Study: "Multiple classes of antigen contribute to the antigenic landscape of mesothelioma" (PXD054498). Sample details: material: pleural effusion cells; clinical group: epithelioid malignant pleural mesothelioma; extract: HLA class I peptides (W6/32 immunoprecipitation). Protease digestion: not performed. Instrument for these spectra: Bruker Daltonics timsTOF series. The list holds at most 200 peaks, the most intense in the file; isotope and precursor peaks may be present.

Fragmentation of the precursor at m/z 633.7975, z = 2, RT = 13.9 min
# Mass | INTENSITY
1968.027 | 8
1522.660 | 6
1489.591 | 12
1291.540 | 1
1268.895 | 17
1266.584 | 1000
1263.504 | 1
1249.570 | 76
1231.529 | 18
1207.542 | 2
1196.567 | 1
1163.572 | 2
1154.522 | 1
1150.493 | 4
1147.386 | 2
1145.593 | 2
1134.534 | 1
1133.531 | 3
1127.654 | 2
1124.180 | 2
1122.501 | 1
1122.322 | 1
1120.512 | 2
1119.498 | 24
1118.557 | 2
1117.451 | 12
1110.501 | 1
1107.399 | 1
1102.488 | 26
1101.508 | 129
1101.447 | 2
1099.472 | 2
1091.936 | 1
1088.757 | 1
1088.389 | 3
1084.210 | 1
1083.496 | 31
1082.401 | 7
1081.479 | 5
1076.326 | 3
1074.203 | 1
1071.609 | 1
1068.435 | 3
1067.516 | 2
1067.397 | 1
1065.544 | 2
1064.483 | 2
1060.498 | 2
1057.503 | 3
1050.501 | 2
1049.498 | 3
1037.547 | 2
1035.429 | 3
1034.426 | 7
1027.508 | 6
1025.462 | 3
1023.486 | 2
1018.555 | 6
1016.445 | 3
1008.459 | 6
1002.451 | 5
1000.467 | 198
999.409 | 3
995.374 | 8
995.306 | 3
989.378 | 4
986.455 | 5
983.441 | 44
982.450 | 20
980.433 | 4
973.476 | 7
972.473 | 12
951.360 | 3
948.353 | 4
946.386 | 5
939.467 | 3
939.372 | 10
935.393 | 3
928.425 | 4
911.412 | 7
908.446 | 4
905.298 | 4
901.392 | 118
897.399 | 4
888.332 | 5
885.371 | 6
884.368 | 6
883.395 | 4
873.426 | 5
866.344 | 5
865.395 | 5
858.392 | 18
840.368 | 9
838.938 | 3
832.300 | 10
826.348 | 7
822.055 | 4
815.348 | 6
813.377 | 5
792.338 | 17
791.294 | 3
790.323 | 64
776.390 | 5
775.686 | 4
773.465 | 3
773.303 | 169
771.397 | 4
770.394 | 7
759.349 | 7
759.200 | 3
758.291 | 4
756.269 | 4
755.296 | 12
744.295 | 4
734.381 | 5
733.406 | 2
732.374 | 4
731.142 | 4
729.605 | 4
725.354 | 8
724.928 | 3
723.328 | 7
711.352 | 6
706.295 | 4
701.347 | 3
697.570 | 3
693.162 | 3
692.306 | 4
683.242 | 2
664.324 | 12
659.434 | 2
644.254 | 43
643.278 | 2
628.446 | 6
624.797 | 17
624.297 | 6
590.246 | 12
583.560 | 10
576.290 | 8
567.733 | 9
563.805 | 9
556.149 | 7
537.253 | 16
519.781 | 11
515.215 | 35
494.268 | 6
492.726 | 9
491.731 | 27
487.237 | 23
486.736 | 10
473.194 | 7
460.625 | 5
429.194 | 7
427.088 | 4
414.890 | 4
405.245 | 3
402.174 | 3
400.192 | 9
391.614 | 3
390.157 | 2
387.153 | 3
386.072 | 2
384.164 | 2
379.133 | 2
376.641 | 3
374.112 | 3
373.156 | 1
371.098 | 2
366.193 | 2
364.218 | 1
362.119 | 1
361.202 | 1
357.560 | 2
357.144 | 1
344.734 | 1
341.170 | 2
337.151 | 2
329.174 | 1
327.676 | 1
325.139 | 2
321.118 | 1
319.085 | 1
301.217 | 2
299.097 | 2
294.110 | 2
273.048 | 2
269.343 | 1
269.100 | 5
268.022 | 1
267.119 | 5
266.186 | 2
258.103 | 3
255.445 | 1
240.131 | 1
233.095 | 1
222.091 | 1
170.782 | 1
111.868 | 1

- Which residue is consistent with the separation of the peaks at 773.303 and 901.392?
  The peaks are 128.089 apart, matching lysine (K) with residue mass 128.095.

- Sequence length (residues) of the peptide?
  10 amino acid residues.

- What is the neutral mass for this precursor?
  1265.580 Da = 2 × (m/z − 1.00728).

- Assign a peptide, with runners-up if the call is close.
  * RENDEEKVTF (secure)

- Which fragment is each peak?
  p 1266.584, b8 1000.467, b6 773.303, b9 1101.508, b7 901.392, b8-NH3 983.441, b5 644.254, b4 515.215, b9-H2O 1083.496, b8-H2O²⁺ 491.731, b8-H2O 982.450, p-H2O²⁺ 624.797, b6-H2O 755.296, a8 972.473, b3 400.192, a8 iso1 973.476, b7-NH3 884.368, b7-NH3 iso1 885.371, y6-H2O 734.381, b6-NH3 756.269, b7-H2O 883.395, b6²⁺ 387.153, internal-DEE 374.112, y3 366.193, y9 1110.501

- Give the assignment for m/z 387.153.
  The signal at m/z 387.153 corresponds to b6²⁺, namely the first 6 residues (RENDEE), charge 2+.

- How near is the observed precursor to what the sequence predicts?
  Theoretical m/z = 633.8017, thus error = -6.6 ppm.

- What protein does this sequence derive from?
  DNA/RNA-binding protein KIN17 (KIN, O60870), residues 196 to 205.